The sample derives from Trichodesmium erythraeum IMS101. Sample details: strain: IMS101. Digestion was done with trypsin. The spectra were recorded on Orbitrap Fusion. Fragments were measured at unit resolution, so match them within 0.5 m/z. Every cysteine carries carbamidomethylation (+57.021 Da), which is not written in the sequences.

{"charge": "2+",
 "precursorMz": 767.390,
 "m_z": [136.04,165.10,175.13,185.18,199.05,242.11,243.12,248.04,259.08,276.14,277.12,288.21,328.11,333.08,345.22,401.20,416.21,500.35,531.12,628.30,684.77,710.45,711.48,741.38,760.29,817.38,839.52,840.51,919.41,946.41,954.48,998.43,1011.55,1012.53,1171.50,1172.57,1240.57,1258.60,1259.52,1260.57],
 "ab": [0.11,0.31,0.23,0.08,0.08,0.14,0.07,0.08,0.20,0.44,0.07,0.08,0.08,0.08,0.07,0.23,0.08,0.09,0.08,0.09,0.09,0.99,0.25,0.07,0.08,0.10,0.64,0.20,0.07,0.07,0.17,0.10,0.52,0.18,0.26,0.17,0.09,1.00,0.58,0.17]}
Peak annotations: 175.13 -> y1; 248.04 -> a2; 259.08 -> b2-NH3; 276.14 -> b2; 288.21 -> y2; 345.22 -> b3-H2O; 401.20 -> y3; 500.35 -> y4; 684.77 -> y12-H2O^2+; 710.45 -> y6; 711.48 -> y6 isotope; 839.52 -> y7; 840.51 -> y7 isotope; 954.48 -> y8; 1011.55 -> y9; 1012.53 -> y9 isotope; 1171.50 -> y10; 1172.57 -> y10 isotope; 1240.57 -> y11-H2O; 1258.60 -> y11; 1259.52 -> y11 isotope
Plausible peptides:
- FQSCGDEPLVLLR (secure)
PTMs: only the fixed ones | Elemental formula: C67H108N18O21S | Calculated monoisotopic mass: 1532.7657 Da | Share of listed intensity explained: 77% | Bonds covered: 10 of 12 | Observed mass: 1532.765 Da